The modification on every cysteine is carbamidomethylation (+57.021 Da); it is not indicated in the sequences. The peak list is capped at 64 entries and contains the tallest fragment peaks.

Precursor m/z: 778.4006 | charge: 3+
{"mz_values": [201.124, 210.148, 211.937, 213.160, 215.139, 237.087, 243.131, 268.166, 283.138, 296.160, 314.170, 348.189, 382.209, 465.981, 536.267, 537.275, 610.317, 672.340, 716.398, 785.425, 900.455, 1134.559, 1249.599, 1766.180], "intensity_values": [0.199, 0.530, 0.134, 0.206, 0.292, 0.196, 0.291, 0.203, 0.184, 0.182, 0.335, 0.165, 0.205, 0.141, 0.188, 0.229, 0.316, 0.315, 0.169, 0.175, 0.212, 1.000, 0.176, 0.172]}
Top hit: ELAYLPQGVIDPHDLPQGSQR (0.90)
Mods: none
Elemental formula: C103H161N29O33
Theoretical neutral mass: 2332.1812 Da
Precursor error: -0.5 ppm
Matched intensity: 65%
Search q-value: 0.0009
Ions assigned:
internal VI: 213.160
a2: 215.139
b2: 243.131
internal PQG: 283.138
b3-18: 296.160
b3: 314.170
internal LAY: 348.189
internal PQGV: 382.209
internal PQGVID: 610.317
y6: 672.340
y7: 785.425
y8: 900.455
y10: 1134.559
y11: 1249.599

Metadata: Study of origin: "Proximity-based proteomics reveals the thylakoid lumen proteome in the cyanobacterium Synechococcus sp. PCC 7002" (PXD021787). The study's record names Synechococcus sp. and Picosynechococcus sp. PCC 7002. Sample conditions: strain: PCC 7002; material: cells; medium: A+ medium, 37 °C, continuous light; treatment: biotin-phenol 2.5 mM 30 min then H2O2 10 mM 1 min (APEX2 labelling); extract: streptavidin enrichment of biotinylated proteins, on-bead trypsin digest. Digest: trypsin. Spectra were acquired on Q Exactive HF-X. Fragments with a clear isotope pattern were recalculated as singly charged ions.